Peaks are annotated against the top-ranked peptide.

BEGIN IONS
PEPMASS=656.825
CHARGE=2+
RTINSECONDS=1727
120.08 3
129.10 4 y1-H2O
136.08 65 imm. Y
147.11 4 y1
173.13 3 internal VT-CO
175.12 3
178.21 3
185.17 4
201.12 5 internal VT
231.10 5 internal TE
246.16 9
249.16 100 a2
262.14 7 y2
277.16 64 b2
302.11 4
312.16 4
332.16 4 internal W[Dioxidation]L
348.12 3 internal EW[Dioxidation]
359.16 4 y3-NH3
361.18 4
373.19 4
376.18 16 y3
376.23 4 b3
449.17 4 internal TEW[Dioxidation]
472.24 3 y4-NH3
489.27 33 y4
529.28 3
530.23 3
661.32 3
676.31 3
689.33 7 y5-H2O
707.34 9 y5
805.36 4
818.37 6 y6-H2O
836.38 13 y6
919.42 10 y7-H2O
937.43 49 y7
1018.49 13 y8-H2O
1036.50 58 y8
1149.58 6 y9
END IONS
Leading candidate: YLVTEW[Dioxidation]LNDK (high)
Modifications: dioxidation on W6
Chemical formula: C60H89N13O20
Share of listed intensity explained: 90%
Backbone bonds with an ion: 9 of 9
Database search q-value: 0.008
Protein match: Histone-lysine N-methyltransferase SETD5 (SETD5, Q9C0A6)
Precursor neutral mass: 1311.635 Da

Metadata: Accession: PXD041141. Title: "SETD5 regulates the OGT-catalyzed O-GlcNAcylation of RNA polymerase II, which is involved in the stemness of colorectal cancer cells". This sample is of Homo sapiens origin. Experimental condition: material: cells; genotype: overexpression of Flag-tagged SETD5 and OGT; treatment: Thiamet-G (OGA inhibitor); extract: anti-FLAG immunoprecipitation, SETD5 gel band in-gel tryptic digest. Digestion was done with trypsin. The spectra come from Orbitrap Fusion Lumos, and fragmentation was by HCD.